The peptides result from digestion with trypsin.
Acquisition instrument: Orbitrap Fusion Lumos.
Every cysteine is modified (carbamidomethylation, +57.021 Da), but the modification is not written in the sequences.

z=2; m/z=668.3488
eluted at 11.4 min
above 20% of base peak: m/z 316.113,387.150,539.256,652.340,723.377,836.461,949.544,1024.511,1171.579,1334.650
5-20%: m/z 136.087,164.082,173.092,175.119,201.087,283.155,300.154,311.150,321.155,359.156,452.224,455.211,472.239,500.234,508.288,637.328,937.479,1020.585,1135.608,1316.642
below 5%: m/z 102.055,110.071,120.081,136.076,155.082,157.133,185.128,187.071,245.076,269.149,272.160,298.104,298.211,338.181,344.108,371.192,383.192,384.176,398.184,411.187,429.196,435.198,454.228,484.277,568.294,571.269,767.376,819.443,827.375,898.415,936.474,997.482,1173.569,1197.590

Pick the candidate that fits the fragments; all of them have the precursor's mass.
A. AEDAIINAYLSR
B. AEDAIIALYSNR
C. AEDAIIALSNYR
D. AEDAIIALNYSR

C

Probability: 99%
Fragment matches: 175.12 = y1; 338.18 = y2; 452.22 = y3; 539.26 = y4; 652.34 = y5; 723.38 = y6; 836.46 = y7; 949.54 = y8; 1020.59 = y9; 1135.61 = y10; 201.09 = b2; 316.11 = b3; 387.15 = b4; 500.23 = b5; 321.16 = y2-NH3; 435.20 = y3-NH3; 298.10 = b3-H2O; 173.09 = a2; 359.16 = a4; 472.24 = a5; 157.13 = internal AI-CO; 185.13 = internal AI; 187.07 = internal DA; 245.08 = internal ED; 272.16 = internal ALS; 298.21 = internal AII; 300.15 = internal DAI; 429.20 = internal EDAI; 102.06 = imm(E); 136.08 = imm(Y)